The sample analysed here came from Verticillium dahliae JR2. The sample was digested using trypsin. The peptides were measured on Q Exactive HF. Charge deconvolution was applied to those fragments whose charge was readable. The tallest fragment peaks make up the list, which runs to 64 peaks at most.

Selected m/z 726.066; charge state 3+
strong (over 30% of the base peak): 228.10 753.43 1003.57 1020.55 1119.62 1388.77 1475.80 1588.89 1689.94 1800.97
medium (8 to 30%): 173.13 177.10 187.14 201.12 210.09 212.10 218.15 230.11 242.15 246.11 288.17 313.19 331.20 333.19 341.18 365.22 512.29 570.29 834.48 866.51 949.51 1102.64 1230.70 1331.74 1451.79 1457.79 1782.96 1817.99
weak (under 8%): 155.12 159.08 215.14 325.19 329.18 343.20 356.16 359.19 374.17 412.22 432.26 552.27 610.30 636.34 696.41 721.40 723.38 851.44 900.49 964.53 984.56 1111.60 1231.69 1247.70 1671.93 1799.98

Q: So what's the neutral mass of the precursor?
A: Taking the proton mass 1.00728 off the m/z and then multiplying by 3 gives 2175.176 Da.

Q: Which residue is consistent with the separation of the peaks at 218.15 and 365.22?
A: A residue mass of 147.07, that of phenylalanine (F), matches the observed gap of 147.07.

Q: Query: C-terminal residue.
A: It is lysine (K).

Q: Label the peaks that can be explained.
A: 159.08 b2, 187.14 int TI-CO, 201.12 y2-NH3, 212.10 int QT-H2O, 215.14 int TI, 218.15 y2, 228.10 b3-H2O, 230.11 int QT, 242.15 int IQ, 246.11 b3, 313.19 y5++, 325.19 int IQT-H2O, 329.18 int SIQ, 331.20 a4, 341.18 b4-H2O, 343.20 int IQT, 359.19 b4, 365.22 y3, 512.29 y4, 570.29 b6-H2O, 696.41 y6, 753.43 y7, 866.51 y8, 900.49 y18-H2O++, 1003.57 y9, 1102.64 y10, 1230.70 y12, 1331.74 y13, 1388.77 y14, 1457.79 y15-H2O, 1475.80 y15, 1588.89 y16, 1671.93 y17-H2O, 1689.94 y17, 1799.98 y18-H2O, 1800.97 y18-NH3, 1817.99 y18

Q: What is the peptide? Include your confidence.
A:
#1 ASSIQTISGTGAVHLGALFFAK 99%

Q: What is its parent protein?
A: Aspartate aminotransferase (BJF96_g9095, A0AA45AHJ9), residues 141 to 162; number of other genes with the same peptide: 1.